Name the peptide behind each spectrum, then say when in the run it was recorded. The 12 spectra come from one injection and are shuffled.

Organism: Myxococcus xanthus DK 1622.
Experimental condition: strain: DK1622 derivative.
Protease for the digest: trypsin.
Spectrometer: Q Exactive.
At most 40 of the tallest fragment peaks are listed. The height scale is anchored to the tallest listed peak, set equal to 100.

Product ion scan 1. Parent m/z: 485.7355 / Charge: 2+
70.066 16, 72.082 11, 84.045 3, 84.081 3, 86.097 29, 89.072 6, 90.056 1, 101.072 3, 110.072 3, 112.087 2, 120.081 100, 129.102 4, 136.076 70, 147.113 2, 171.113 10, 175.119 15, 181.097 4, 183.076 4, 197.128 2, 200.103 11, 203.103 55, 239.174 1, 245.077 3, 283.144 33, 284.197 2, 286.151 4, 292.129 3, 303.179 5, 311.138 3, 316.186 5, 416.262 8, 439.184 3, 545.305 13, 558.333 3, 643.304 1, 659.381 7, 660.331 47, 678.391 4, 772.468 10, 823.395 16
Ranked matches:
- FYDELQR (0.99)
Peaks accounted for: 84.045 [imm(E-H2O)]; 86.097 [imm(L/I)]; 101.072 [imm(Q)]; 112.087 [imm(R-NH3)]; 120.081 [imm(F)]; 136.076 [imm(Y)]; 175.119 [y1]; 245.077 [int(DE)]; 283.144 [a2]; 286.151 [y2-NH3]; 303.179 [y2]; 311.138 [b2]; 416.262 [y3]; 545.305 [y4]; 643.304 [y5-NH3]; 660.331 [y5]; 823.395 [y6]
RT: 22.0 min

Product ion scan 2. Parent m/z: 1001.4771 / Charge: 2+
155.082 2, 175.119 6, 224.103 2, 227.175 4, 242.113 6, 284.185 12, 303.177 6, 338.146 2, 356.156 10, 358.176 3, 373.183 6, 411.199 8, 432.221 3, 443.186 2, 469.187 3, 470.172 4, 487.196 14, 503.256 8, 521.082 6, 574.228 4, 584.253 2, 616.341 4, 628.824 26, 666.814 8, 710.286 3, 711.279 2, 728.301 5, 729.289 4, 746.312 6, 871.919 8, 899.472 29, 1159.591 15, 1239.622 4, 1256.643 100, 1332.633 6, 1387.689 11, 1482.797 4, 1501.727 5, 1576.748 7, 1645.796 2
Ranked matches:
- ATSPGSNMPPYPWLAEQR (0.99)
Peaks accounted for: 155.082 [b2-H2O]; 175.119 [y1]; 242.113 [b3-H2O]; 303.177 [y2]; 356.156 [int(PGSN)]; 358.176 [int(PPY)]; 432.221 [y3]; 487.196 [int(PGSNM)]; 503.256 [y4]; 584.253 [int(PGSNMP)]; 616.341 [y5]; 628.824 [y10++]; 728.301 [b8-H2O]; 729.289 [b8-NH3]; 746.312 [b8]; 871.919 [y15++]; 899.472 [y7]; 1159.591 [y9]; 1239.622 [y10-NH3]; 1256.643 [y10]; 1387.689 [y11]; 1501.727 [y12]
RT: 47.0 min

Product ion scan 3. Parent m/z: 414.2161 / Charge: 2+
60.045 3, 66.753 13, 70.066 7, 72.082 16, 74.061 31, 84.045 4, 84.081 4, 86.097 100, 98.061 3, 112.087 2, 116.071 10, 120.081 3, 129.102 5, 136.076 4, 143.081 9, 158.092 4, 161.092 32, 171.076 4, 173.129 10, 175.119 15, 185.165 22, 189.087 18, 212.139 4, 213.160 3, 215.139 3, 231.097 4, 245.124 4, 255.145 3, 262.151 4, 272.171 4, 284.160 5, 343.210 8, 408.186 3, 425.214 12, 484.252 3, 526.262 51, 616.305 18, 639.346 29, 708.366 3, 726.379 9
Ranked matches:
- TSITYSR (0.99)
Peaks accounted for: 60.045 [imm(S)]; 74.061 [a1]; 86.097 [imm(L/I)]; 112.087 [imm(R-NH3)]; 136.076 [imm(Y)]; 158.092 [y1-NH3]; 161.092 [a2]; 171.076 [b2-H2O]; 175.119 [y1]; 189.087 [b2]; 215.139 [int(IT)]; 245.124 [y2-NH3]; 262.151 [y2]; 284.160 [b3-H2O]; 408.186 [y3-NH3]; 425.214 [y3]; 526.262 [y4]; 639.346 [y5]; 708.366 [y6-H2O]; 726.379 [y6]
RT: 9.9 min

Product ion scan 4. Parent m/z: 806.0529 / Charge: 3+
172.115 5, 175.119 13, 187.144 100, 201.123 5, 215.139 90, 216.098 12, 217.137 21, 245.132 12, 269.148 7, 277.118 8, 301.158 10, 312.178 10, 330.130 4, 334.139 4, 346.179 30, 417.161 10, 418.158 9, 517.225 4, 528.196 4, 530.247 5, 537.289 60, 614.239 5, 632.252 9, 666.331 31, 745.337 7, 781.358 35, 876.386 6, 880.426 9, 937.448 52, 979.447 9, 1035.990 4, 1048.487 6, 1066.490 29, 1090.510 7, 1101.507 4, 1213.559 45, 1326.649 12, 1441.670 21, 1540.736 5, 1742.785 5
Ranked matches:
- TLMLSQSDVDIFEGVDEPGAHR (0.99)
Peaks accounted for: 175.119 [y1]; 187.144 [a2]; 201.123 [int(LS)]; 215.139 [b2]; 216.098 [int(SQ)]; 217.137 [int(LM-CO)]; 245.132 [int(LM)]; 269.148 [y5++]; 277.118 [int(FE)]; 312.178 [y2]; 330.130 [int(DVD)]; 334.139 [int(FEG)]; 346.179 [b3]; 417.161 [int(SDVD)]; 418.158 [int(SQSD)]; 537.289 [y5]; 666.331 [y6]; 781.358 [y7]; 880.426 [y8]; 937.448 [y9]; 979.447 [y18++]; 1035.990 [y19++]; 1048.487 [y10-H2O]; 1066.490 [y10]; 1090.510 [b10]; 1101.507 [y20++]; 1213.559 [y11]; 1326.649 [y12]; 1441.670 [y13]; 1540.736 [y14]; 1742.785 [y16]
RT: 52.7 min

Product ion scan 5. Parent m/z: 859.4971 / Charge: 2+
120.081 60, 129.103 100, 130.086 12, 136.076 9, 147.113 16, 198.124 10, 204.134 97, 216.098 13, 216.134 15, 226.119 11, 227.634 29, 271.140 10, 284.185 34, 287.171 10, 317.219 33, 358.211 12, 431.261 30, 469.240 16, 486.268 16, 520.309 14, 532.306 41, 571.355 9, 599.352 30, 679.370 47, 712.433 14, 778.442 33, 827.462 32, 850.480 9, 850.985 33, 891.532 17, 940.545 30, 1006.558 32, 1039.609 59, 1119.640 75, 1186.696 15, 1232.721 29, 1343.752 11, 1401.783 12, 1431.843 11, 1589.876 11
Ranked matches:
- KSAAQILDIVFTNIGK (0.99)
Peaks accounted for: 120.081 [imm(F)]; 129.103 [y1-H2O]; 130.086 [y1-NH3]; 147.113 [y1]; 198.124 [b2-H2O]; 204.134 [y2]; 216.098 [int(TN)]; 216.134 [b2]; 271.140 [int(AAQ)]; 287.171 [b3]; 317.219 [y3]; 358.211 [b4]; 431.261 [y4]; 469.240 [b5-NH3]; 486.268 [b5]; 520.309 [b10++]; 532.306 [y5]; 571.355 [a6]; 599.352 [b6]; 679.370 [y6]; 712.433 [b7]; 778.442 [y7]; 827.462 [b8]; 850.480 [precursor-H2O++]; 850.985 [precursor-NH3++]; 891.532 [y8]; 940.545 [b9]; 1006.558 [y9]; 1039.609 [b10]; 1119.640 [y10]; 1186.696 [b11]; 1232.721 [y11]; 1343.752 [y12-NH3]; 1401.783 [b13]; 1589.876 [y15]
RT: 63.6 min

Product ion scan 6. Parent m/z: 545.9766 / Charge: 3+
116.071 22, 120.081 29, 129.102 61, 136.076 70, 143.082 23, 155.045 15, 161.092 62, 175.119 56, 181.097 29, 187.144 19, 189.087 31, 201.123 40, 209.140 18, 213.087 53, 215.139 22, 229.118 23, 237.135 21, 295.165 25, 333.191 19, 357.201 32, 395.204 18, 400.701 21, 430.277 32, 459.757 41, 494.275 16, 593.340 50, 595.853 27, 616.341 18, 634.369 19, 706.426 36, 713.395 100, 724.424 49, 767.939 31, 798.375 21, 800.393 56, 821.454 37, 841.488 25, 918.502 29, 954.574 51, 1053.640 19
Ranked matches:
- TSGSIHVLKPAQLER (0.99)
Peaks accounted for: 161.092 [a2]; 175.119 [y1]; 189.087 [b2]; 357.201 [y6++]; 395.204 [int(GSIH)]; 595.853 [y10++]; 616.341 [y5]; 713.395 [y6]; 724.424 [y13++]; 767.939 [y14++]; 841.488 [y7]; 954.574 [y8]; 1053.640 [y9]
RT: 21.4 min

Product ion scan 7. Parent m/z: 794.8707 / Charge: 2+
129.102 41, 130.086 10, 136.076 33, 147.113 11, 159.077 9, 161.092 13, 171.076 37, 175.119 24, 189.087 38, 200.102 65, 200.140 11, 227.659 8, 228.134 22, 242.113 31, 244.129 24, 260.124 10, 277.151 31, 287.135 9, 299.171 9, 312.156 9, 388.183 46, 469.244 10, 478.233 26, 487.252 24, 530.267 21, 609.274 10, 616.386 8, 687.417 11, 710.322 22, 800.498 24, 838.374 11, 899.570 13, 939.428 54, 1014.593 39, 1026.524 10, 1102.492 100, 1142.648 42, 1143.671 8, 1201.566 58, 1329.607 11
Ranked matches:
- TSAQVYTQTMAEMK (0.99)
Peaks accounted for: 129.102 [y1-H2O]; 130.086 [y1-NH3]; 136.076 [imm(Y)]; 147.113 [y1]; 159.077 [int(SA)]; 161.092 [a2]; 171.076 [b2-H2O]; 189.087 [b2]; 200.102 [int(AQ)]; 200.140 [int(QV-CO)]; 228.134 [int(QV)]; 242.113 [b3-H2O]; 260.124 [b3]; 287.135 [int(SAQ)]; 299.171 [int(AQV)]; 388.183 [b4]; 469.244 [b5-H2O]; 478.233 [y4]; 487.252 [b5]; 609.274 [y5]; 710.322 [y6]; 838.374 [y7]; 939.428 [y8]; 1102.492 [y9]; 1201.566 [y10]; 1329.607 [y11]
RT: 30.5 min

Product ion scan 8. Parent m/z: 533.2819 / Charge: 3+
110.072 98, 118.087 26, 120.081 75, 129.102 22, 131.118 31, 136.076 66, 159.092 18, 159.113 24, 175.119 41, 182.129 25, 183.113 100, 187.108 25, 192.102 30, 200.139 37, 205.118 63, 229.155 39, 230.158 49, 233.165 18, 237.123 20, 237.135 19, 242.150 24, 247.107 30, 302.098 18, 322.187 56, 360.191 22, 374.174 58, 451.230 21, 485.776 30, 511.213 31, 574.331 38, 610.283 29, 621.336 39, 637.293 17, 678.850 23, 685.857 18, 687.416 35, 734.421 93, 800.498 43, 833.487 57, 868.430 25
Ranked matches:
- QVADDVHVLAVEFR (0.99)
Peaks accounted for: 110.072 [imm(H)]; 120.081 [imm(F)]; 175.119 [y1]; 200.139 [a2]; 237.135 [int(VH)]; 302.098 [int(ADD)]; 322.187 [y2]; 374.174 [b7-H2O++]; 451.230 [y3]; 485.776 [y8++]; 511.213 [b5-H2O]; 610.283 [b6-H2O]; 621.336 [y5]; 685.857 [y12++]; 734.421 [y6]; 833.487 [y7]
RT: 43.6 min

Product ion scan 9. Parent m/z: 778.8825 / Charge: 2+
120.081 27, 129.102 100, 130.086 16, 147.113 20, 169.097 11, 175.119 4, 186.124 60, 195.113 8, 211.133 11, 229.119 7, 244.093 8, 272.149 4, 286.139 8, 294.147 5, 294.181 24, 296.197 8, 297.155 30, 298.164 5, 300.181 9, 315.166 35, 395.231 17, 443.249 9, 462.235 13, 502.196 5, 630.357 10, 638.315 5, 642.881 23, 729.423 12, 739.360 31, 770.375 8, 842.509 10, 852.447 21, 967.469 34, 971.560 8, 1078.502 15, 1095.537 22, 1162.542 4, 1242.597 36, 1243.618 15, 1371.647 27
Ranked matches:
- GKEFQDITNETFK (0.99)
Peaks accounted for: 120.081 [imm(F)]; 129.102 [y1-H2O]; 130.086 [y1-NH3]; 147.113 [y1]; 169.097 [b2-NH3]; 186.124 [b2]; 229.119 [int(DI)]; 244.093 [int(QD)]; 294.181 [y2]; 297.155 [b3-H2O]; 315.166 [b3]; 395.231 [y3]; 462.235 [b4]; 638.315 [y5]; 739.360 [y6]; 770.375 [precursor-NH3++]; 852.447 [y7]; 967.469 [y8]; 1078.502 [y9-NH3]; 1095.537 [y9]; 1162.542 [b10]; 1242.597 [y10]; 1371.647 [y11]
RT: 28.6 min

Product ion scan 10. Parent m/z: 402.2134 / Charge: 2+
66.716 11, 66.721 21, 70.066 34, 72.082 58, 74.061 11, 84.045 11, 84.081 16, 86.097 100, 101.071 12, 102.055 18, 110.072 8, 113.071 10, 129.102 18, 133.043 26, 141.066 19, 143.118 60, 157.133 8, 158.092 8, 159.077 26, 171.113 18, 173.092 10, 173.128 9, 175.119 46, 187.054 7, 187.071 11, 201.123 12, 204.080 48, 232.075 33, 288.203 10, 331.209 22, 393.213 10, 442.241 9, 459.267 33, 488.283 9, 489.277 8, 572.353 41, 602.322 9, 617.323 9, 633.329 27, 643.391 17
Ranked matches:
- C[Carbamidomethyl]AIQGVR (0.99)
Peaks accounted for: 72.082 [imm(V)]; 84.045 [imm(Q-NH3)]; 86.097 [imm(L/I)]; 101.071 [imm(Q)]; 133.043 [a1]; 158.092 [y1-NH3]; 175.119 [y1]; 204.080 [a2]; 232.075 [b2]; 331.209 [y3]; 442.241 [y4-NH3]; 459.267 [y4]; 572.353 [y5]; 643.391 [y6]
RT: 10.5 min

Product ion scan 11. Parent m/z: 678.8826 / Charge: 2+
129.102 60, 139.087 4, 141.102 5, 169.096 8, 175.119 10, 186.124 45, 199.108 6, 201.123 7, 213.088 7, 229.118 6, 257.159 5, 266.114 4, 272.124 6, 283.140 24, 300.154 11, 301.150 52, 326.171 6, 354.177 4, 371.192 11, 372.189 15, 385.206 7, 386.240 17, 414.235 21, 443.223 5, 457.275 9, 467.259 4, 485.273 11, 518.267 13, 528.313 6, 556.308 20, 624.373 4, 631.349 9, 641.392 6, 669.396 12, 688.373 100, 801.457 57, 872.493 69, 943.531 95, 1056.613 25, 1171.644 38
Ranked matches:
- GKDIAAIGITNQR (0.99)
Peaks accounted for: 169.096 [b2-NH3]; 175.119 [y1]; 186.124 [b2]; 201.123 [int(DI-CO)]; 229.118 [int(DI)]; 283.140 [b3-H2O]; 300.154 [int(DIA)]; 301.150 [b3]; 371.192 [int(DIAA)]; 386.240 [a4]; 414.235 [b4]; 457.275 [a5]; 467.259 [b5-H2O]; 485.273 [b5]; 518.267 [y4]; 528.313 [a6]; 556.308 [b6]; 631.349 [y5]; 669.396 [b7]; 688.373 [y6]; 801.457 [y7]; 872.493 [y8]; 943.531 [y9]; 1056.613 [y10]; 1171.644 [y11]
RT: 21.7 min

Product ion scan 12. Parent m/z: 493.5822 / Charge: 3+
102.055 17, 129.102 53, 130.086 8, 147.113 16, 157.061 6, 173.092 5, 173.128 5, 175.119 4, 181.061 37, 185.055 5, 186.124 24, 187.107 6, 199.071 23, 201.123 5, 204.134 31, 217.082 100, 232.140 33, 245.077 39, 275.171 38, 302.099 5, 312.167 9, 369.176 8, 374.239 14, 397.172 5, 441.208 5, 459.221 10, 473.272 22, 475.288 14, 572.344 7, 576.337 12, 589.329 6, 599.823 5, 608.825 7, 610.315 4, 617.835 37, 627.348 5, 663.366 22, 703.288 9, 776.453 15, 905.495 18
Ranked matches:
- DEGSGKELSTTVAGK (0.99)
Peaks accounted for: 102.055 [imm(E)]; 129.102 [y1-H2O]; 130.086 [y1-NH3]; 147.113 [y1]; 173.128 [int(LS-CO)]; 186.124 [y2-H2O]; 187.107 [y2-NH3]; 201.123 [int(LS)]; 204.134 [y2]; 217.082 [a2]; 245.077 [b2]; 275.171 [y3]; 302.099 [b3]; 374.239 [y4]; 475.288 [y5]; 576.337 [y6]; 589.329 [y12++]; 608.825 [y13-H2O++]; 617.835 [y13++]; 663.366 [y7]; 703.288 [b7]; 776.453 [y8]; 905.495 [y9]
RT: 11.6 min